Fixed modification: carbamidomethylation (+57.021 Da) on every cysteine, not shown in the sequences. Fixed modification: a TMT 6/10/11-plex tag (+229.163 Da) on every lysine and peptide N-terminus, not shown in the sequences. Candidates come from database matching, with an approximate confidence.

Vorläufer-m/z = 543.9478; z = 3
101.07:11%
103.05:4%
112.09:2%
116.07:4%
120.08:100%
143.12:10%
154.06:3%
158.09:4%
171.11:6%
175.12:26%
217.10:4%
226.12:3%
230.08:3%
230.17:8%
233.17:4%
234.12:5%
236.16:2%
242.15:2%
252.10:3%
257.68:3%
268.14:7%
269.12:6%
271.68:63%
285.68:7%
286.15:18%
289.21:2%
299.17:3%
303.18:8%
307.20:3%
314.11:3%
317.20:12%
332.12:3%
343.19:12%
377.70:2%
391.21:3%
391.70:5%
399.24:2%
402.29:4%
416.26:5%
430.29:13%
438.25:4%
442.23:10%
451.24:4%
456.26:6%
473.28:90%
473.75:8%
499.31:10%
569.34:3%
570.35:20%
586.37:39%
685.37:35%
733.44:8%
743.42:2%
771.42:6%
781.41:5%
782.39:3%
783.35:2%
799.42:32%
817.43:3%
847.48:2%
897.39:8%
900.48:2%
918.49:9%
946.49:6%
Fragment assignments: 175.12 y1; 303.18 y2; 416.26 y3; 473.28 y4; 586.37 y5; 733.44 y6; 847.48 y7; 317.20 b1; 430.29 b2; 783.35 b5; 897.39 b6; 158.09 y1-NH3; 286.15 y2-NH3; 399.24 y3-NH3; 456.26 y4-NH3; 569.34 y5-NH3; 499.31 b3-H3PO4; 570.35 b4-H3PO4; 685.37 b5-H3PO4; 799.42 b6-H3PO4; 946.49 b7-H3PO4; 289.21 a1; 402.29 a2; 143.12 internal-IG-CO; 171.11 internal-IG; 230.08 internal-DN; 242.15 internal-IQ; 299.17 internal-GIQ; 101.07 immonium Q; 112.09 immonium R-NH3; 120.08 immonium F; 230.17 cleaved tag
ID: SLS(ph)ADNFIGIQR, probability 99%
Mods: phosphorylation on S3; Precursor mass error: +5.5 ppm; Explained intensity: 71%; Taxon: Mus musculus; Observed mass: 1628.822 Da; Order not fixed by the main ion series: S3-D5

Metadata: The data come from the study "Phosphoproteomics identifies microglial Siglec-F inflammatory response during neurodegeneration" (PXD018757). Derived from Mus musculus. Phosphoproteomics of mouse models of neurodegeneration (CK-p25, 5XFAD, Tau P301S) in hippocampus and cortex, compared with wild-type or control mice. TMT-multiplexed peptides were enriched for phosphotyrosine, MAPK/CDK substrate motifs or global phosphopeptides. Sample details: method: TMT labelled, phosphopeptide enrichment, LC-MS/MS. Proteolytic enzyme: trypsin. Fragmentation was done with HCD.